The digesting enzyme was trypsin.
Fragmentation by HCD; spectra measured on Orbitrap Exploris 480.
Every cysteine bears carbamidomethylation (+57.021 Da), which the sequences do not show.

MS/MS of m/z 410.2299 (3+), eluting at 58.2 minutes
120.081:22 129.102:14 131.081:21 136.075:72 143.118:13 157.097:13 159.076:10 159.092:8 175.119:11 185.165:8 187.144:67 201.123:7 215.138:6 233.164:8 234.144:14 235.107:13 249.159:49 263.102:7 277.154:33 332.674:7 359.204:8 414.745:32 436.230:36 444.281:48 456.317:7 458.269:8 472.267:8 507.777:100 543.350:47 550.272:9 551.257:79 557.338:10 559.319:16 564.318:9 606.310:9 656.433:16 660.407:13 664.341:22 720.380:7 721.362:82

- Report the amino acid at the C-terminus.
  That is arginine (R).

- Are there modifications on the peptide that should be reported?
  No modifications to list.

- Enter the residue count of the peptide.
  Peptide length = 10 residues.

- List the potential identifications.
  TIADWTIRPR
Reliability: 0.99

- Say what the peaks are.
  507.777: y8++ | 187.144: a2+ | 414.745: y6++ | 175.119: y1+ | 564.318: y9++ | 159.092: immonium W | 215.138: b2+

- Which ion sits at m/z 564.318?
  m/z 564.318 is assigned as y9++, that is, the last 9 residues (IADWTIRPR), charge 2+.

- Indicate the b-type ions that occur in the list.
  b2.

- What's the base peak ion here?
  The peak at m/z 507.777 belongs to y8++, i.e. the last 8 residues (ADWTIRPR), charge 2+.